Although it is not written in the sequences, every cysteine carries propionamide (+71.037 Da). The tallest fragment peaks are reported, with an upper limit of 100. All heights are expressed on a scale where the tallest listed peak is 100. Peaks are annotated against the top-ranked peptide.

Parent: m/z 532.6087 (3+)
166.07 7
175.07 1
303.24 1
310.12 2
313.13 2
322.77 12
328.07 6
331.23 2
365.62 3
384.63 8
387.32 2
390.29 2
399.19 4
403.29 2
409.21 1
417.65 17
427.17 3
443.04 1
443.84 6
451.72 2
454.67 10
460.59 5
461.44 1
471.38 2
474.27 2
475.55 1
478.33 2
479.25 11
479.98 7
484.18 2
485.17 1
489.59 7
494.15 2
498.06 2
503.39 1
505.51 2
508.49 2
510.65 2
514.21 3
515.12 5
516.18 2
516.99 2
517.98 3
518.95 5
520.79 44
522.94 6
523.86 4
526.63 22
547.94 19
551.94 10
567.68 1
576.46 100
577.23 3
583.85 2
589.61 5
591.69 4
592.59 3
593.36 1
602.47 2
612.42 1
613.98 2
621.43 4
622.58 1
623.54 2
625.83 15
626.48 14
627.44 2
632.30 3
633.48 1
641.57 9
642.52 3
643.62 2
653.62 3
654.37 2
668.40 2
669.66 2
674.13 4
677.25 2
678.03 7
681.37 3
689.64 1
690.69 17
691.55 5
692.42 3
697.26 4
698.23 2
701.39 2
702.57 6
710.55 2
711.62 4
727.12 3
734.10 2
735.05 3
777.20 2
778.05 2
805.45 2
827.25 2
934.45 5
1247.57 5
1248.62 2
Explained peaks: 322.77 y5²⁺; 443.84 y7²⁺ +IE; 479.25 y8²⁺ +A; 547.94 y9²⁺ +H; 576.46 y10²⁺ +G; 625.83 y11²⁺ +V; 417.65 y11³⁺; 690.69 y12²⁺ +E; 734.10 y13²⁺ +S; 454.67 y12-H2O³⁺; 328.07 b3-H2O; 427.17 b4-H2O; 934.45 b9-H2O; 1247.57 b12-H2O; 526.63 precursor-H2O³⁺; 1248.62 b12-H2O 13C
Assignment: ESEVGHAIEAIERR
Probability correct: 99%
Mods: none
Theoretical neutral mass: 1594.8063 Da
Precursor error: -1.3 ppm
Explained intensity: 46%

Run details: Sample details: run type: fraction series; organism: Methanosaeta and Candidatus Velamenicoccus archaeovorus (enrichment culture); material: cells; medium: methanogenic medium with limonene as carbon source; fraction: gel slice 10. Cleavage enzyme: trypsin. Recorded with CID fragmentation (instrument: LTQ Orbitrap Velos). Fragment masses are of low resolution, good to about 0.5 m/z.